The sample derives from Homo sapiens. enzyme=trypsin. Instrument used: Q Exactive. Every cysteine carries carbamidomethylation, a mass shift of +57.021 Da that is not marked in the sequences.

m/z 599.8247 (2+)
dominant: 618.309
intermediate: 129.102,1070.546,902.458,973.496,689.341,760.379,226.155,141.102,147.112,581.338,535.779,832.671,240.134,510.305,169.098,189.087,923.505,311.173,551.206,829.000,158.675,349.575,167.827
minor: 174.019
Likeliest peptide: KPAAAAAP[Oxidation]GTAEK
Match confidence: 70%
Measured neutral mass: 1197.635 Da
Fragment matches:
618.309 y6
129.102 y1-H2O
1070.546 y12
902.458 y10
973.496 y11
689.341 y7
760.379 y8
226.155 b2
141.102 internal PA-CO
147.112 y1
581.338 b7
535.779 y12²⁺
240.134 internal PAA
510.305 b6
169.098 internal PA
923.505 b11
311.173 internal PAAA